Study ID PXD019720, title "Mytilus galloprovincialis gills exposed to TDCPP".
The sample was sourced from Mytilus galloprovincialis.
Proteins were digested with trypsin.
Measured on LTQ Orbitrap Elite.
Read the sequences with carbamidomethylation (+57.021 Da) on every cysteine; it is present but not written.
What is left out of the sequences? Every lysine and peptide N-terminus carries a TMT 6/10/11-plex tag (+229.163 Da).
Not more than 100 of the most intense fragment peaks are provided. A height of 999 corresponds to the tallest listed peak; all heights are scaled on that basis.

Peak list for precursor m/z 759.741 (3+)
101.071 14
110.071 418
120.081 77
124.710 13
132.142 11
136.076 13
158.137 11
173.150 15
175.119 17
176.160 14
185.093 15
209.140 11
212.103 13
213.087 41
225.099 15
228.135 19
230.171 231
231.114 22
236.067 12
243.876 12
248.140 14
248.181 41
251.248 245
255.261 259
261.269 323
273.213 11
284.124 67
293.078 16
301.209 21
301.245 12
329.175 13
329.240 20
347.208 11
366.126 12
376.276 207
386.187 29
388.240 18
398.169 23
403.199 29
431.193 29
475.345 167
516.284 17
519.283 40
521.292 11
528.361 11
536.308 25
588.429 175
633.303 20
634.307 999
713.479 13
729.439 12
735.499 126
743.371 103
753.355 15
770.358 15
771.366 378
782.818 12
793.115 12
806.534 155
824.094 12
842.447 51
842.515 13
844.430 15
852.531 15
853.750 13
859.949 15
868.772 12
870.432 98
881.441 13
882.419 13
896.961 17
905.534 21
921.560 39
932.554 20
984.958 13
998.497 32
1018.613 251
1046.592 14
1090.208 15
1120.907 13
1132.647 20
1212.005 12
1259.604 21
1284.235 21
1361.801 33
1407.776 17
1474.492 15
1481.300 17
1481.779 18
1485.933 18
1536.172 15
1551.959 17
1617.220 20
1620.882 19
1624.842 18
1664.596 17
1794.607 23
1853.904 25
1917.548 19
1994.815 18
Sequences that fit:
1. ASMDHVQFNPDAFLVK 0.99
Mods: only the fixed ones; Chemical formula: C98[13C]8H163N23[15N]2O28S; Cleavages seen: 15 of 15; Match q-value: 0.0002
Marked peaks:
* 101.071 = Imm-Q
* 110.071 = Imm-H
* 120.081 = Imm-F
* 185.093 = internal PD-CO
* 212.103 = internal NP
* 213.087 = internal PD
* 228.135 = internal VQ
* 230.171 = intact tag
* 273.213 = a1
* 284.124 = internal PDA
* 301.209 = b1
* 376.276 = y1
* 386.187 = b5 2+
* 388.240 = b2
* 398.169 = internal NPDA
* 431.193 = internal PDAF
* 475.345 = y2
* 519.283 = b3
* 588.429 = y3
* 634.307 = b4
* 735.499 = y4
* 743.371 = a5
* 753.355 = b5-H2O
* 771.366 = b5
* 806.534 = y5
* 870.432 = b6
* 921.560 = y6
* 998.497 = b7
* 1018.613 = y7
* 1132.647 = y8
* 1259.604 = b9
* 1407.776 = y10